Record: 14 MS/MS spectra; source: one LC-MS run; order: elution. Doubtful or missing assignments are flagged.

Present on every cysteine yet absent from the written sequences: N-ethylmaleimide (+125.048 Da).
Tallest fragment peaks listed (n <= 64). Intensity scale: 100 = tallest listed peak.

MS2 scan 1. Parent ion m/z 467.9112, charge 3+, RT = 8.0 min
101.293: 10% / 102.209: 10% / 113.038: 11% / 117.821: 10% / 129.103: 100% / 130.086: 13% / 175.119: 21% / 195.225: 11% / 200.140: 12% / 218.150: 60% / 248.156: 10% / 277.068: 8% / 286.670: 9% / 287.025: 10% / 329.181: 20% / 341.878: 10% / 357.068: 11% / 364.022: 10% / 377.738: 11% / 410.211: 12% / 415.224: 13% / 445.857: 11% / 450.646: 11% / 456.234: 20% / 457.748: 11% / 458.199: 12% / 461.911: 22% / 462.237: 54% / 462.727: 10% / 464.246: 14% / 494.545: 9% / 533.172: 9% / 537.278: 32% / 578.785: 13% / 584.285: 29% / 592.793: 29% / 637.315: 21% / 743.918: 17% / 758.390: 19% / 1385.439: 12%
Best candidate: unidentified

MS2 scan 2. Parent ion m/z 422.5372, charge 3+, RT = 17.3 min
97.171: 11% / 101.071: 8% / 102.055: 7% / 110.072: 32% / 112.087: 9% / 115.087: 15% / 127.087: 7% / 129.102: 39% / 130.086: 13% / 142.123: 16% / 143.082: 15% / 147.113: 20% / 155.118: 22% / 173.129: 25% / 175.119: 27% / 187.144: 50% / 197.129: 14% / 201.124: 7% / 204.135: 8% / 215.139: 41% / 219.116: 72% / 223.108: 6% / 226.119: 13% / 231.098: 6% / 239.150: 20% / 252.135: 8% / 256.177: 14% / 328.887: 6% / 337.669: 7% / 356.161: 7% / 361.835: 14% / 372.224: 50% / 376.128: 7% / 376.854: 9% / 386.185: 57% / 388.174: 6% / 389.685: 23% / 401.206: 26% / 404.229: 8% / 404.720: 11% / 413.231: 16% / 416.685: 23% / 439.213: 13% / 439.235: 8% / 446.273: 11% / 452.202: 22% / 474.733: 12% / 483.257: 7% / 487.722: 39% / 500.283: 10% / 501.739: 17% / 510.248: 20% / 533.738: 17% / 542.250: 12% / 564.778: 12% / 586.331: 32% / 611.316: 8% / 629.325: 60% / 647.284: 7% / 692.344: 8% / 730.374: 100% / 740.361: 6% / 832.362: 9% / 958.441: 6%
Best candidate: KDEYTEPGAQK, 0.80 or something else, 0.20
Labelled peaks: 730.374 (y7), 629.325 (y6), 129.102 (y1-18), 147.113 (y1), 130.086 (y1-17), 226.119 (b2-18), 500.283 (y5), 611.316 (y6-18), 101.071 (imm(Q)), 483.257 (y5-17), 102.055 (imm(E))

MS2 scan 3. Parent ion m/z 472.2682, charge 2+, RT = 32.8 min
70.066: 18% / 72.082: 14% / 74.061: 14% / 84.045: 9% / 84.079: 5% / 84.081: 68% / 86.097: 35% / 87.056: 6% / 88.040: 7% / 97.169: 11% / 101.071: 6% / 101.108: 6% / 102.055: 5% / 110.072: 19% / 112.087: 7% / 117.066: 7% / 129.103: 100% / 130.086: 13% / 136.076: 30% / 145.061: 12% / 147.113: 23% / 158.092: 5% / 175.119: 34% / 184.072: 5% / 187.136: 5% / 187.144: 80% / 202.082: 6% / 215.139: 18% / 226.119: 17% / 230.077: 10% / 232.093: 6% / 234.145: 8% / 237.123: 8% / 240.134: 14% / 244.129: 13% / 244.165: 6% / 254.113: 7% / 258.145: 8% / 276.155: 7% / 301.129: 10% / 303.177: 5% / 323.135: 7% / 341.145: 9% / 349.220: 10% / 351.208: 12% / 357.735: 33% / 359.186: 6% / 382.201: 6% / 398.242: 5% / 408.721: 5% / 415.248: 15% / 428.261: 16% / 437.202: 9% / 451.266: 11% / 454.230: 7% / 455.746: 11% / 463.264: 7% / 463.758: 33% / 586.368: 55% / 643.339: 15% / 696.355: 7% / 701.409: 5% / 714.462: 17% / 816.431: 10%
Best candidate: NDKIGIQR, 0.85 or something else, 0.15
Matched intensity: 39% | Bonds covered: 5 of 7 | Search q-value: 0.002
Labelled peaks: 84.081 (imm(K-17)), 586.368 (y5), 86.097 (imm(L/I)), 175.119 (y1), 463.758 (precursor-17^2), 357.735 (y6^2), 714.462 (y6), 415.248 (y7^2), 230.077 (b2), 349.220 (y6-17^2), 84.045 (imm(Q-17)), 341.145 (b3-17), 88.040 (imm(D)), 463.264 (precursor-18^2), 112.087 (imm(R-17)), 454.230 (b4-17), 101.071 (imm(Q)), 101.108 (imm(K)), 202.082 (a2), 87.056 (a1), 303.177 (y2), 158.092 (y1-17)

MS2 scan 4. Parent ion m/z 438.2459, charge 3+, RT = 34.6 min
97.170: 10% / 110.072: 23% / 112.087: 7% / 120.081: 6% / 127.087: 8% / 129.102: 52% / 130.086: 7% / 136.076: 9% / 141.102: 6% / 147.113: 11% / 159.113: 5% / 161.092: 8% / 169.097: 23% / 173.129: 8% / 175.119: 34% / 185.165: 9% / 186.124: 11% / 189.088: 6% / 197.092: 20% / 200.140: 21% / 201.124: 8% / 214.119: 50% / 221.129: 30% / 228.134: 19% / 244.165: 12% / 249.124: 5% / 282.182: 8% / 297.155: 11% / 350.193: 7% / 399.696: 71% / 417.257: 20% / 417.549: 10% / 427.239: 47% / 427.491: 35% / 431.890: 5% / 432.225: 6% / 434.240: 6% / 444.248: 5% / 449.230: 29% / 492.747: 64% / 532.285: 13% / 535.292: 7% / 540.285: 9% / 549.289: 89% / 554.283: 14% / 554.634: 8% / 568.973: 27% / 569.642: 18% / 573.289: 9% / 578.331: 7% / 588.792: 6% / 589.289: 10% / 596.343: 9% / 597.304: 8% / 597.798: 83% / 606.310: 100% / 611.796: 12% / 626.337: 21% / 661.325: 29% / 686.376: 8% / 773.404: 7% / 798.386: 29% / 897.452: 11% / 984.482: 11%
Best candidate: KPATPTPATATTR, 0.45 or something else, 0.55
Labelled peaks: 549.289 (y5), 175.119 (y1), 596.343 (b6), 112.087 (imm(R-17)), 350.193 (y7-18^2), 578.331 (b6-18), 535.292 (y11-18^2)
Probably mixed in: VNLSVHEDKNR (3+, m/z 437.57): 214.119 (b2), 417.257 (y3), 532.285 (y4), 661.325 (y5), 798.386 (y6), 897.452 (y7), 984.482 (y8)

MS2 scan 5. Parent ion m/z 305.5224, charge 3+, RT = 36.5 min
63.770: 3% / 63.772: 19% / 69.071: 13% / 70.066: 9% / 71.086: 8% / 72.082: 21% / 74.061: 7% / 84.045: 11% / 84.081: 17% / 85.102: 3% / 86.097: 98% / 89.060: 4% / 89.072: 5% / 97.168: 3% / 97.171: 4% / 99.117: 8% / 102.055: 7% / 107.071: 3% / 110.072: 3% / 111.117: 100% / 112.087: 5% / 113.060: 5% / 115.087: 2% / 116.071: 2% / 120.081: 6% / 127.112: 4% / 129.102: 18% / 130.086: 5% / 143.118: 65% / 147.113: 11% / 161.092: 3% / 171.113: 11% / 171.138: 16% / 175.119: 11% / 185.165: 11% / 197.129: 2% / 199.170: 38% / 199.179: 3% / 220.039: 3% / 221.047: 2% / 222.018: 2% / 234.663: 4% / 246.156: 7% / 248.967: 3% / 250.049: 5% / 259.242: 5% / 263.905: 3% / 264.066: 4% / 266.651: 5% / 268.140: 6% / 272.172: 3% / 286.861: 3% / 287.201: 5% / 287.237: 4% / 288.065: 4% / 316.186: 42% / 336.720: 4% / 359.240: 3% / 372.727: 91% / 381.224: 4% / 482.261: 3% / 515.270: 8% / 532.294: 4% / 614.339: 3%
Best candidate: GLIVSNRR, 0.60 or something else, 0.40
Labelled peaks: 86.097 (imm(L/I)), 372.727 (y6^2), 143.118 (a2), 316.186 (y5^2), 72.082 (imm(V)), 175.119 (y1), 171.113 (b2), 515.270 (y4-17), 112.087 (imm(R-17)), 266.651 (y4^2), 532.294 (y4), 614.339 (y5-17)

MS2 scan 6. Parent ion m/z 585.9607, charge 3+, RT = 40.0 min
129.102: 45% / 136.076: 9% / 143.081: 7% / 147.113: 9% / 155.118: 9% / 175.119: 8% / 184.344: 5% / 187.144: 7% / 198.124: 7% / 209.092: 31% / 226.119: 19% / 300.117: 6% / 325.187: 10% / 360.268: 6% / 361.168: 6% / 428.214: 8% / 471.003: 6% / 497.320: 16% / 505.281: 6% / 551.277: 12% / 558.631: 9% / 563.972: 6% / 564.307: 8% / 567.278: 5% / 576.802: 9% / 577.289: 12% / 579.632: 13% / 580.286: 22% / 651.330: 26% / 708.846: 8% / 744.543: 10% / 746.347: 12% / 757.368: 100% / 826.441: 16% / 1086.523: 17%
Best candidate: NKPDSKPDKELCTR, 0.90
Matched intensity: 45% | Bonds covered: 6 of 13 | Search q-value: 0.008 | Organism: Drosophila melanogaster
Labelled peaks: 757.368 (y12^2), 651.330 (y10^2), 580.286 (precursor-17^3), 226.119 (b2-17), 1086.523 (y8), 746.347 (y5), 428.214 (int KPDS), 175.119 (y1), 708.846 (y11^2), 300.117 (int PDS)

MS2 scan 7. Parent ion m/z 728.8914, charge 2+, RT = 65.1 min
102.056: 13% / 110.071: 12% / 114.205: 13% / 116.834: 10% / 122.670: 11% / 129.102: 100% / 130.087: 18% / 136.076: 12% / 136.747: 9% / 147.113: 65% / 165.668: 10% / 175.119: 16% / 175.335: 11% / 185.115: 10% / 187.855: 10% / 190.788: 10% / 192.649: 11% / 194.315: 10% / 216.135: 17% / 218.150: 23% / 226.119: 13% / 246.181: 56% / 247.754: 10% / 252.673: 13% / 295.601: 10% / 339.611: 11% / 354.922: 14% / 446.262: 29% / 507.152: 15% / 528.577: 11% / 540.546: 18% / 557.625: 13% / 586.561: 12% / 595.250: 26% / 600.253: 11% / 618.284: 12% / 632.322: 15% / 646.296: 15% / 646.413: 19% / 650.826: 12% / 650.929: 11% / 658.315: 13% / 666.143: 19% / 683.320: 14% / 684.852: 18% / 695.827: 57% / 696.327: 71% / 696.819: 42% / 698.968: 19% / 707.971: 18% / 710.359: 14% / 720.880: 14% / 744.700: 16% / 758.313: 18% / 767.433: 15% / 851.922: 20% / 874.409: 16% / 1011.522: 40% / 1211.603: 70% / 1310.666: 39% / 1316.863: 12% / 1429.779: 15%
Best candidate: LRNAQIEADAEVK, 0.75 or something else, 0.25
Labelled peaks: 129.102 (y1-18), 1211.603 (b11), 147.113 (y1), 246.181 (y2), 1011.522 (b9), 1310.666 (b12), 446.262 (y4), 130.087 (y1-17), 632.322 (y6), 102.056 (imm(E))

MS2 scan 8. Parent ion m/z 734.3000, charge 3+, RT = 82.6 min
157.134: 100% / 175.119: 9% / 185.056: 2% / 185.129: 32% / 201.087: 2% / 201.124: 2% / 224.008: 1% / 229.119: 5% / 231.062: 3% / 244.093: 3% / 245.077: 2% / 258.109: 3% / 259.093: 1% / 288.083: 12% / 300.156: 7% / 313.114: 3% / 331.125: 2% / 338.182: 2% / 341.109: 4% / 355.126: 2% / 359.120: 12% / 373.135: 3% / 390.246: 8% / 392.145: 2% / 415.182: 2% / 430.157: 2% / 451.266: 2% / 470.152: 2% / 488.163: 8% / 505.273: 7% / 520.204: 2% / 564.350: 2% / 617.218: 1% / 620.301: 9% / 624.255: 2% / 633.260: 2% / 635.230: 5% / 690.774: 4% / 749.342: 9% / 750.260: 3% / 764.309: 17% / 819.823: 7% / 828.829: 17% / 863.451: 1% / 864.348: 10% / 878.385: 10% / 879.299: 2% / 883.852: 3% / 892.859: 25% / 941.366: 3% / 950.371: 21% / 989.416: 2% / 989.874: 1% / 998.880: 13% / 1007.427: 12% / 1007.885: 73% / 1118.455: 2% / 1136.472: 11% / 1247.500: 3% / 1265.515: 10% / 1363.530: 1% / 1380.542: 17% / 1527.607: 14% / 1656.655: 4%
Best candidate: no peptide assigned

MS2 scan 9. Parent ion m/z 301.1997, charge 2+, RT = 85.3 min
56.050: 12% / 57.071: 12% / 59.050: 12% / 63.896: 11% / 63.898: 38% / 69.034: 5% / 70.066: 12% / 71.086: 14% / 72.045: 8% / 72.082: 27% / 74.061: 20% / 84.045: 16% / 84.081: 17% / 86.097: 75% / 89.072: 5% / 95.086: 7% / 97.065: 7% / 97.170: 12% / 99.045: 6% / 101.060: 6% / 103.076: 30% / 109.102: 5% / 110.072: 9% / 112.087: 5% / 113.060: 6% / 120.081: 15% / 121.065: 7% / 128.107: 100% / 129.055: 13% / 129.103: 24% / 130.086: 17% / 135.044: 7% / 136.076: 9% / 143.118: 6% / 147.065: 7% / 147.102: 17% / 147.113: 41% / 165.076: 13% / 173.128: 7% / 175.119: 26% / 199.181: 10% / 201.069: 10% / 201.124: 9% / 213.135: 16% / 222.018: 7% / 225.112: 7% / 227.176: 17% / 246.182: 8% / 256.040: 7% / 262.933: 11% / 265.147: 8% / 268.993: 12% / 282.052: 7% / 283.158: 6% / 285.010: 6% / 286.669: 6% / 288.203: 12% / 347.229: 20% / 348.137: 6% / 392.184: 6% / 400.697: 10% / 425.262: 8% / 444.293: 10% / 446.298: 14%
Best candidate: none found

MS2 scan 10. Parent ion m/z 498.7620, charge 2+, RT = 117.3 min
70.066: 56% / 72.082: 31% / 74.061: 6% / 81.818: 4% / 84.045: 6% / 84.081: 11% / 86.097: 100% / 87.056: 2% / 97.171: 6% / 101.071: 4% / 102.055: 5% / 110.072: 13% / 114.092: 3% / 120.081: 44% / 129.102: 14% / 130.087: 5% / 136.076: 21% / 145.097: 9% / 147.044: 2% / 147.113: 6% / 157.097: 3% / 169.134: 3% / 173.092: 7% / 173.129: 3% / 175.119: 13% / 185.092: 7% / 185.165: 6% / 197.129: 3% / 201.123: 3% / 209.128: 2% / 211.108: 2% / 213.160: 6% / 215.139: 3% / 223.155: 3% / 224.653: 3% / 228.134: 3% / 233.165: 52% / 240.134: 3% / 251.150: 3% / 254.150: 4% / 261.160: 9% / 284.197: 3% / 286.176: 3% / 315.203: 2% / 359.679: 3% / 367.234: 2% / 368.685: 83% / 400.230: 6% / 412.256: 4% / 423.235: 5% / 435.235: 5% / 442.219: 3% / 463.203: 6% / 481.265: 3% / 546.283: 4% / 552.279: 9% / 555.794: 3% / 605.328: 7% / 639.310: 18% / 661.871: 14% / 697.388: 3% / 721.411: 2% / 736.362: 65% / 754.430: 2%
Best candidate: LFPSEFTR, 0.90
Matched intensity: 65% | Bonds covered: 6 of 7 | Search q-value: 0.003 | Organism: Drosophila melanogaster
Labelled peaks: 86.097 (imm(L/I)), 368.685 (y6^2), 736.362 (y6), 70.066 (imm(P)), 233.165 (a2), 120.081 (imm(F)), 639.310 (y5), 175.119 (y1), 261.160 (b2), 552.279 (y4), 185.092 (int PS), 74.061 (imm(T)), 84.045 (imm(E-18)), 102.055 (imm(E)), 423.235 (y3), 157.097 (int PS-28), 442.219 (y7^2), 359.679 (y6-18^2)

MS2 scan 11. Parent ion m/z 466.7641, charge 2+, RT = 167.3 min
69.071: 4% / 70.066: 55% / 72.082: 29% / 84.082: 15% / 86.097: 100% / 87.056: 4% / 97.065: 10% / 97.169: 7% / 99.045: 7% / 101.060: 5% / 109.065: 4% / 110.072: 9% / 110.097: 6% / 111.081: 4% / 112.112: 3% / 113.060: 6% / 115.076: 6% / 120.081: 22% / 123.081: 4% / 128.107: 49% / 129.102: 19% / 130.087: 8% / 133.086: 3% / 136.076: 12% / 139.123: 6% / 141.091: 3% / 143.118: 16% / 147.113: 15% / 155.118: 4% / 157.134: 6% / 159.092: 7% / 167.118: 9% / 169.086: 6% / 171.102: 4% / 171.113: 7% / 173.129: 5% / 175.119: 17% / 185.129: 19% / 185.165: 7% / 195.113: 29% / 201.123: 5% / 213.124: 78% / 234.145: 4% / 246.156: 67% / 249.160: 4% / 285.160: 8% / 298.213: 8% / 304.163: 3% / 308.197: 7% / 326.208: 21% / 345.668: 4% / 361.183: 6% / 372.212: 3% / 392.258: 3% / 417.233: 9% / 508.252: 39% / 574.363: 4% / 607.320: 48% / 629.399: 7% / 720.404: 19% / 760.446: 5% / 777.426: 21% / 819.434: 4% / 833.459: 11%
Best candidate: unidentified

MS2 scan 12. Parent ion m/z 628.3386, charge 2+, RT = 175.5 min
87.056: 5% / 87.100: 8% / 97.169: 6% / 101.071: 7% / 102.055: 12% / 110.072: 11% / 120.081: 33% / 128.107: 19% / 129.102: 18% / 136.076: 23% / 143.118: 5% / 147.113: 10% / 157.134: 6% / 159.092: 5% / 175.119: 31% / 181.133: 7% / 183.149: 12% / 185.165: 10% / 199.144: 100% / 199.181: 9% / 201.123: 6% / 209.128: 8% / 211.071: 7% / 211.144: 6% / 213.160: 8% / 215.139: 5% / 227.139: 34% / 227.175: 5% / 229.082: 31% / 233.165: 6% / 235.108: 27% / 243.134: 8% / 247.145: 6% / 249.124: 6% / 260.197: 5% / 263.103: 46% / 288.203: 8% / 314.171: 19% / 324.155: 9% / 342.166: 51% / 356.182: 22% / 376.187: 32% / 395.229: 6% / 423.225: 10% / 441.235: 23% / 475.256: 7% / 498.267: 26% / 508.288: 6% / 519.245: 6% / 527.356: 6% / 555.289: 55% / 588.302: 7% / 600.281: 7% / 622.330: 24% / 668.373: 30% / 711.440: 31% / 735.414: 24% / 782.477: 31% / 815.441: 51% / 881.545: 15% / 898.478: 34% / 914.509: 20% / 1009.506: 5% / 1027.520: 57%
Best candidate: unassigned
Part of the spectrum fits: DFLVAPSPILGK (2+, m/z 628.87): 147.113 (y1), 263.103 (b2), 376.187 (b3), 475.256 (b4), 527.356 (y5), 711.440 (y7), 782.477 (y8), 881.545 (y9)

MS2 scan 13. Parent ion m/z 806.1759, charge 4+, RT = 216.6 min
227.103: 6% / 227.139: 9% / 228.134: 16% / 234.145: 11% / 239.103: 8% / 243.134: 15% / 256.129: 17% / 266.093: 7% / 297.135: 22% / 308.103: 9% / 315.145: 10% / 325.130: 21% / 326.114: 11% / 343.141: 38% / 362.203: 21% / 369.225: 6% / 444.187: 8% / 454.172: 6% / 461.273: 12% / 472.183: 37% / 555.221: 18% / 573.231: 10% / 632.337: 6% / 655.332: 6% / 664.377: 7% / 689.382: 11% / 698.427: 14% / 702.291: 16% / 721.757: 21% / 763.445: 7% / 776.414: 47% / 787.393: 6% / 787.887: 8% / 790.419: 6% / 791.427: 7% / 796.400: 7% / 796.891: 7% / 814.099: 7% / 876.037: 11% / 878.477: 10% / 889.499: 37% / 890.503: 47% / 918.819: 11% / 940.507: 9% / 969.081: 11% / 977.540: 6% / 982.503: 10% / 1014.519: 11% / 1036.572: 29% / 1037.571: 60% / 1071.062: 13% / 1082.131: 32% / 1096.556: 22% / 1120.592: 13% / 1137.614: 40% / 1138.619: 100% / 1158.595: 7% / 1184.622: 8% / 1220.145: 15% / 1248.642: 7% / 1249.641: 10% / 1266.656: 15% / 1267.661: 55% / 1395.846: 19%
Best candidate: no peptide assigned

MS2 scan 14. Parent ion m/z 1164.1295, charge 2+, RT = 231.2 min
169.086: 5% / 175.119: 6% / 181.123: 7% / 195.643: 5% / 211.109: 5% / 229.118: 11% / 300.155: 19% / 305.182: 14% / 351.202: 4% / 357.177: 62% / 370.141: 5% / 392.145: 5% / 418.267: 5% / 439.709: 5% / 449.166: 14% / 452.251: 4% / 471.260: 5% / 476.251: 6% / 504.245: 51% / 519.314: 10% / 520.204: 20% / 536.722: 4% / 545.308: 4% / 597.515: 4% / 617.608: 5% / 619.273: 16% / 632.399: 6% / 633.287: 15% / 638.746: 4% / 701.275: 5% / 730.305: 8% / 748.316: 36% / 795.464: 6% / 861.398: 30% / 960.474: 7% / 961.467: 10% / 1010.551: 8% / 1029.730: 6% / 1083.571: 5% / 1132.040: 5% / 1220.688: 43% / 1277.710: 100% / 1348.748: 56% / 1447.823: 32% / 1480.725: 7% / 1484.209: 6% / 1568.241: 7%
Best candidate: unassigned

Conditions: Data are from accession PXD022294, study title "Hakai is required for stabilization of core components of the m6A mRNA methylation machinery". Origin (species): Drosophila melanogaster. Sample conditions: strain: S2R+; material: cells; genotype: control knockdown (lacZ dsRNA). The proteins were cleaved with trypsin. Mass spectrometer Q Exactive Plus, fragmentation HCD.